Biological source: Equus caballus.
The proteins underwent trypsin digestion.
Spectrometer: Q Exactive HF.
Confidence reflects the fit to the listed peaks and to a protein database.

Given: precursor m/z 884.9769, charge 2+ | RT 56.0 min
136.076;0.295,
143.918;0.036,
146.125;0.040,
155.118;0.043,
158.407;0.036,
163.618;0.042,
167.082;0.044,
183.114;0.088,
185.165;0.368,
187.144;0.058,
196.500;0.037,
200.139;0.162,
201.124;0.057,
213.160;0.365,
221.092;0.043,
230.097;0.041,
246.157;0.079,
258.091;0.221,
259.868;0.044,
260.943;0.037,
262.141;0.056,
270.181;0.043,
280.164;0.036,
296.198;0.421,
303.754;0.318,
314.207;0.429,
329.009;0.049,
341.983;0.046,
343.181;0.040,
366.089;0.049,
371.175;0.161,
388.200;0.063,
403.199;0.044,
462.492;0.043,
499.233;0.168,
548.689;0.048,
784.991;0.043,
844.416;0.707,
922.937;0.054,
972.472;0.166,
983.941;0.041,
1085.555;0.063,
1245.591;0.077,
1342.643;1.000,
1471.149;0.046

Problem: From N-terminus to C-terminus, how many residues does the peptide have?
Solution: The peptide is 16 residues long.

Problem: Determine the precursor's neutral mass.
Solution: Applying (m/z − 1.00728) × 2 yields 1767.939 Da.

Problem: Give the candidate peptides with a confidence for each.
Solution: LVTLPC[+57.0215]LQPEVGSEAR
Certainty: 0.90

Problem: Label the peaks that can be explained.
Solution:
246.157	y2
844.416	y8
972.472	y9
1085.555	y10
1245.591	y11
1342.643	y12
213.160	b2
314.207	b3
296.198	b3-18
185.165	a2
183.114	VT-18 internal
201.124	VT internal
230.097	PC[+57.0215]-28 internal
258.091	PC[+57.0215] internal
371.175	LPC[+57.0215] internal
499.233	PC[+57.0215]LQ internal

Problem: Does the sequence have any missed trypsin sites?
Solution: No.

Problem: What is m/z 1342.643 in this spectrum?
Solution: m/z 1342.643 is identified as y12, representing the last 12 residues (PCLQPEVGSEAR), charge 1+.